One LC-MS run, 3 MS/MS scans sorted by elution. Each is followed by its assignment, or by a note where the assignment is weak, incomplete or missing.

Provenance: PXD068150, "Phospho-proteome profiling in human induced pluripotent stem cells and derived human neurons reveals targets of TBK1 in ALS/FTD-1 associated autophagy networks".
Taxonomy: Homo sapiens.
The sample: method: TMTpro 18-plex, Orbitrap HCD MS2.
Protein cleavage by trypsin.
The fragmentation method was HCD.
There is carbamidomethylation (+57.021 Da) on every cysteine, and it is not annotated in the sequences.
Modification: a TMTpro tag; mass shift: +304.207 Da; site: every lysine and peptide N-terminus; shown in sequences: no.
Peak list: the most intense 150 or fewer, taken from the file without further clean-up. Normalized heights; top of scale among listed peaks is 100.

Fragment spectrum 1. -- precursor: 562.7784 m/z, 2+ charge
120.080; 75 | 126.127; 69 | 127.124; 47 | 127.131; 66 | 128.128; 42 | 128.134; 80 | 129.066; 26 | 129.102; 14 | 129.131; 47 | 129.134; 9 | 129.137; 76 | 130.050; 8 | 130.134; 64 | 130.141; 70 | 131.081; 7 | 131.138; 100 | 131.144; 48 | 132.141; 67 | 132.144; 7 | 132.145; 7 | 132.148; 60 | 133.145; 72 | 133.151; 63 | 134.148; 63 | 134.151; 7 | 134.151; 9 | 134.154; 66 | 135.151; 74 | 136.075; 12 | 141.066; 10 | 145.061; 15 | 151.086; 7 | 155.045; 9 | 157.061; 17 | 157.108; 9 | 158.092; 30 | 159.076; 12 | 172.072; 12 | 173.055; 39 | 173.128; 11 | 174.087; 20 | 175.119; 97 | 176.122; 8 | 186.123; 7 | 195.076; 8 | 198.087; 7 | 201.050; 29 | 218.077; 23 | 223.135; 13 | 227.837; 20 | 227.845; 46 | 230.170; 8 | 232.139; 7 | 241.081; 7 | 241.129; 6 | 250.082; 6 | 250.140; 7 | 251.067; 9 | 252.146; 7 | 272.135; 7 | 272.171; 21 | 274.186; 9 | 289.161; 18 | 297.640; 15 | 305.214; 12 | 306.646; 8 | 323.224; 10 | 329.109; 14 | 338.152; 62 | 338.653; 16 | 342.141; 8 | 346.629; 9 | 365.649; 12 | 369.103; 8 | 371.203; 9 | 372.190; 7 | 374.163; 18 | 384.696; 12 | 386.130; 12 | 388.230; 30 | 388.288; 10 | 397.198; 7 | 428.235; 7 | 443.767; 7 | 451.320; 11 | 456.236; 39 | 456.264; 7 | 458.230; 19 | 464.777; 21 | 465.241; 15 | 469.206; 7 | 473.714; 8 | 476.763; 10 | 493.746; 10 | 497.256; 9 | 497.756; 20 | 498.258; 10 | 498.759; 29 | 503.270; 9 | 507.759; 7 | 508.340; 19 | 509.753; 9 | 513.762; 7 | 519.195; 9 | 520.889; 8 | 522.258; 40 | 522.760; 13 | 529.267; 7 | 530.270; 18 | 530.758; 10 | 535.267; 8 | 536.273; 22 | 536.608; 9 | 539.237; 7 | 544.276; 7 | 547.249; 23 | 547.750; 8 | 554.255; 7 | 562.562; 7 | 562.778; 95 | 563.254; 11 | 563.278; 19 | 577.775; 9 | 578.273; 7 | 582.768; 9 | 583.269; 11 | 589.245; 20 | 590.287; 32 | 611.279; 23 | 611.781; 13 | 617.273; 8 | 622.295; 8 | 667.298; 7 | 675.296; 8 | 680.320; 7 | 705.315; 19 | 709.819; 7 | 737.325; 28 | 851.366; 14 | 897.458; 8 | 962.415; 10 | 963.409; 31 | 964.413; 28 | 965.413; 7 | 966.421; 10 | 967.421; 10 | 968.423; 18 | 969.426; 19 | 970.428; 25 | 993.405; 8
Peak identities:
- reporter ion, 126.127
- reporter ion, 127.124
- reporter ion, 127.131
- reporter ion, 128.128
- reporter ion, 128.134
- reporter ion, 129.131
- reporter ion, 129.134
- reporter ion, 129.137
- reporter ion, 130.134
- reporter ion, 130.141
- reporter ion, 131.138
- reporter ion, 131.144
- reporter ion, 132.141
- reporter ion, 132.144
- reporter ion, 132.145
- reporter ion, 132.148
- reporter ion, 133.145
- reporter ion, 133.151
- reporter ion, 134.148
- reporter ion, 134.151
- reporter ion, 134.151
- reporter ion, 134.154
- reporter ion, 135.151
- y1-H2O, 157.108
- y1-NH3, 158.092
- y1, 175.119
- y1 iso1, 176.122
- y2, 274.186
- cleaved tag, 305.214
- y3-NH3, 371.203
- y3, 388.230
- b2, 535.267
- parent++, 562.778
- parent++ iso1, 563.278
- y5, 590.287
- b3, 622.295
- y6, 705.315
- b4, 737.325
- b5, 851.366
Proposed sequence: DDSDNVR
Confidence: 99%
PTMs: only the fixed ones; Theoretical neutral mass: 1123.5430 Da; Bond coverage: 6 of 6; Species: Homo sapiens

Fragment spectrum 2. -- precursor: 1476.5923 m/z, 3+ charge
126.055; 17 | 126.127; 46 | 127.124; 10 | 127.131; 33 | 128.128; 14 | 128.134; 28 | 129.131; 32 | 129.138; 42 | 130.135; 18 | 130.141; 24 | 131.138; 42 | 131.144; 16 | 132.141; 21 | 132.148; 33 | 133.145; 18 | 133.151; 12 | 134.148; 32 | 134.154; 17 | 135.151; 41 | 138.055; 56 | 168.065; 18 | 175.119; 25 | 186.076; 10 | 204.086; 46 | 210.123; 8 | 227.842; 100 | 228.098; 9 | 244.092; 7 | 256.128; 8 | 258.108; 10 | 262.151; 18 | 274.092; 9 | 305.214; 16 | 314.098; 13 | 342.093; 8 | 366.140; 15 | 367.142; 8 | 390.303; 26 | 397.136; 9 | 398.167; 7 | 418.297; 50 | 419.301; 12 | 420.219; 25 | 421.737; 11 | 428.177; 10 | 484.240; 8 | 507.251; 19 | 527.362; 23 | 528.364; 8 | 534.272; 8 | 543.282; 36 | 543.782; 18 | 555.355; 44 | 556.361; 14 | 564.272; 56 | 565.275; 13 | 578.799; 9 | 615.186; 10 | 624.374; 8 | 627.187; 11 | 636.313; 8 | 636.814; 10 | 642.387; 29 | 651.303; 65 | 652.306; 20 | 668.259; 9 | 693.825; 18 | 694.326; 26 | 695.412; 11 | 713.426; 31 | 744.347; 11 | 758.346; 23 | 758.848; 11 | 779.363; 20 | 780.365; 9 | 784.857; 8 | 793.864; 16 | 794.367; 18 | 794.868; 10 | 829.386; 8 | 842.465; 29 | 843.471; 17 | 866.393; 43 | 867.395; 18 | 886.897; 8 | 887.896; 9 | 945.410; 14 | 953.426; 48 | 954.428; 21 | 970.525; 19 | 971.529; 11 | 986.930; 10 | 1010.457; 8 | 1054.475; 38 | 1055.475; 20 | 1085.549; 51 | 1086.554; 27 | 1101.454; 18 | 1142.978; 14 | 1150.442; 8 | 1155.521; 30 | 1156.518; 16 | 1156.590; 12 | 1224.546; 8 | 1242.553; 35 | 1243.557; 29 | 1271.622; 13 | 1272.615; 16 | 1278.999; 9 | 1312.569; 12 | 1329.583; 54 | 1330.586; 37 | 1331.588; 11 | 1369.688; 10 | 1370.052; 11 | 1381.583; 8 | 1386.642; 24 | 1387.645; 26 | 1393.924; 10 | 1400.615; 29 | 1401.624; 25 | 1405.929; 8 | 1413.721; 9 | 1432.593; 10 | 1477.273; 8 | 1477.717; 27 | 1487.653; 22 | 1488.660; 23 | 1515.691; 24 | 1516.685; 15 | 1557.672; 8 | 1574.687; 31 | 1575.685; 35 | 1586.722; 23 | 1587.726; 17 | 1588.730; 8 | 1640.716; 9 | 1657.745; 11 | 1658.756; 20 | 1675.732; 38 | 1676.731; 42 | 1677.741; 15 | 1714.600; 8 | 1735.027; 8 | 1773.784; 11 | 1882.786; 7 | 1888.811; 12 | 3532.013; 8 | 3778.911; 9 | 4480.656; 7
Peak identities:
- reporter ion, 126.127
- reporter ion, 127.124
- reporter ion, 127.131
- reporter ion, 128.128
- reporter ion, 128.134
- reporter ion, 129.131
- reporter ion, 129.138
- reporter ion, 130.135
- reporter ion, 130.141
- reporter ion, 131.138
- reporter ion, 131.144
- reporter ion, 132.141
- reporter ion, 132.148
- reporter ion, 133.145
- reporter ion, 133.151
- reporter ion, 134.148
- reporter ion, 134.154
- reporter ion, 135.151
- y1, 175.119
- int. QD, 244.092
- int. EQ, 258.108
- y2, 262.151
- cleaved tag, 305.214
- a1, 390.303
- b1, 418.297
- b1 iso1, 419.301
- y4, 420.219
- b5++, 421.737
- y5, 507.251
- a2, 527.362
- a2 iso1, 528.364
- b7-H2O++, 534.272
- b7++, 543.282
- b7++ iso1, 543.782
- b2, 555.355
- b2 iso1, 556.361
- y6, 564.272
- y6 iso1, 565.275
- b8++, 578.799
- b3-H2O, 624.374
- b9++, 636.313
- b9++ iso1, 636.814
- b3, 642.387
- y7, 651.303
- y7 iso1, 652.306
- b10++, 693.825
- b10++ iso1, 694.326
- b4-H2O, 695.412
- b4, 713.426
- b11++, 758.346
- b11++ iso1, 758.848
- y8, 779.363
- y8 iso1, 780.365
- b12-H2O++, 784.857
- b12++, 793.864
- b12++ iso1, 794.367
- b12++ iso2, 794.868
- b13++, 829.386
- b5, 842.465
- b5 iso1, 843.471
- y9, 866.393
- y9 iso1, 867.395
- b14++, 886.897
- y19++, 887.896
- y10, 953.426
- y10 iso1, 954.428
- b6, 970.525
- b6 iso1, 971.529
- y11, 1054.475
- y11 iso1, 1055.475
- b7, 1085.549
- b7 iso1, 1086.554
- y12, 1155.521
- y12 iso1, 1156.518
- b8, 1156.590
- y13-H2O, 1224.546
- y13, 1242.553
- y13 iso1, 1243.557
- b9, 1271.622
- b9 iso1, 1272.615
- y14, 1329.583
- y14 iso1, 1330.586
- y14 iso2, 1331.588
- b10, 1386.642
- b10 iso1, 1387.645
- y15, 1400.615
- y15 iso1, 1401.624
- y16, 1487.653
- y16 iso1, 1488.660
- b11, 1515.691
- b11 iso1, 1516.685
- y17-NH3, 1557.672
- y17, 1574.687
- y17 iso1, 1575.685
- b12, 1586.722
- b12 iso1, 1587.726
- b12 iso2, 1588.730
- b13, 1657.745
- b13 iso1, 1658.756
- y18, 1675.732
- y18 iso1, 1676.731
- y18 iso2, 1677.741
Proposed sequence: LHSAEQDADDEAADDT[+79.9663]DDTS[+79.9663]SVTSSASSTTSSQSGSGTSR
Confidence: 25%
Other contenders: LHSAEQDADDEAADDT[+79.9663]DDTSS[+79.9663]VTSSASSTTSSQSGSGTSR (20%); LHSAEQDADDEAADDTDDT[+79.9663]S[+79.9663]SVTSSASSTTSSQSGSGTSR (20%); LHSAEQDADDEAADDTDDT[+79.9663]SS[+79.9663]VTSSASSTTSSQSGSGTSR (15%)

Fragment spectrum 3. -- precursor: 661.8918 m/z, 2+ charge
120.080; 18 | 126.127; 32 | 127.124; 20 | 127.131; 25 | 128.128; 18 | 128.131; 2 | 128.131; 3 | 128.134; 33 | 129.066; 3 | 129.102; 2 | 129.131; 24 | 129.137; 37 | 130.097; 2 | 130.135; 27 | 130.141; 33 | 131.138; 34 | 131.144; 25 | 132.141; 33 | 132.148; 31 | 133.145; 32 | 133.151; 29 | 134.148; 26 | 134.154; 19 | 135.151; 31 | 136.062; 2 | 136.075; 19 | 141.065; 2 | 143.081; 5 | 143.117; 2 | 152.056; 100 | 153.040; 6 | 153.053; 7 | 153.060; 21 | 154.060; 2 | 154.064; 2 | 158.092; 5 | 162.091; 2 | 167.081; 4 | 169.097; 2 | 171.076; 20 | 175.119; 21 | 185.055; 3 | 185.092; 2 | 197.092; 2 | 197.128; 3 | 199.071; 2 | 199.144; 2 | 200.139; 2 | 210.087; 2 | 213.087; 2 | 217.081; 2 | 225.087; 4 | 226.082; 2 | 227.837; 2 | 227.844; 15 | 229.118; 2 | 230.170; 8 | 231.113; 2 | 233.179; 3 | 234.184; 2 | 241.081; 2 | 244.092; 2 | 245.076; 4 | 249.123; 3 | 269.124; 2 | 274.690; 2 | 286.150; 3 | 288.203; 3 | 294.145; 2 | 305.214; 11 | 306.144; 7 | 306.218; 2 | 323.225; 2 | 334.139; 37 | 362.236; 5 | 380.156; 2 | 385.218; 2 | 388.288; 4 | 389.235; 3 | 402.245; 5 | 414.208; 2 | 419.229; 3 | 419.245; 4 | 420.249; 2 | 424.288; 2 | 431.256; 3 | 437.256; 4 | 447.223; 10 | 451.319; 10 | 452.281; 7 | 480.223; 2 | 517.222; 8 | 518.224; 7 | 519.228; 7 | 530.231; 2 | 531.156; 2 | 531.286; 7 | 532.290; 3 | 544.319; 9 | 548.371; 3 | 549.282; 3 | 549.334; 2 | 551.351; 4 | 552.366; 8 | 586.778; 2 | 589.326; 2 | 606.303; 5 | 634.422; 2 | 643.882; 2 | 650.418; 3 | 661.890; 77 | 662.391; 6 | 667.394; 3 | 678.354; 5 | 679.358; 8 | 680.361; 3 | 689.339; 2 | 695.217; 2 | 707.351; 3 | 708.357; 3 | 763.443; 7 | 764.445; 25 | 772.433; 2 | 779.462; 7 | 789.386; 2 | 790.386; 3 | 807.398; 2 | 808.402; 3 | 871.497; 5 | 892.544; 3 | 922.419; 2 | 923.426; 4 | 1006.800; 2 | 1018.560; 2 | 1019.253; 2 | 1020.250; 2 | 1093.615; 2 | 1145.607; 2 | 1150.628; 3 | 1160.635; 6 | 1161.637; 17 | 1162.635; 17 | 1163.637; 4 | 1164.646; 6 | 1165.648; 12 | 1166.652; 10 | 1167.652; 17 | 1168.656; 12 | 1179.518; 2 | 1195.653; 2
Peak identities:
- imm. F, 120.080
- reporter ion, 126.127
- reporter ion, 127.124
- reporter ion, 127.131
- reporter ion, 128.128
- reporter ion, 128.131
- reporter ion, 128.131
- reporter ion, 128.134
- reporter ion, 129.131
- reporter ion, 129.137
- reporter ion, 130.135
- reporter ion, 130.141
- reporter ion, 131.138
- reporter ion, 131.144
- reporter ion, 132.141
- reporter ion, 132.148
- reporter ion, 133.145
- reporter ion, 133.151
- reporter ion, 134.148
- reporter ion, 134.154
- reporter ion, 135.151
- y1-NH3, 158.092
- y1, 175.119
- y2-NH3, 286.150
- cleaved tag, 305.214
- cleaved tag iso1, 306.218
- y3-NH3, 414.208
- a1, 424.288
- b1, 452.281
- y4, 544.319
- b2, 551.351
- b3, 650.418
- parent++, 661.890
- parent++ iso1, 662.391
- y6, 772.433
- b4, 779.462
- y7, 871.497
- b5, 892.544
Proposed sequence: FVVELQQR
Confidence: 90%
PTMs: only the fixed ones; Theoretical neutral mass: 1321.7679 Da; Bond coverage: 6 of 7; Species: Homo sapiens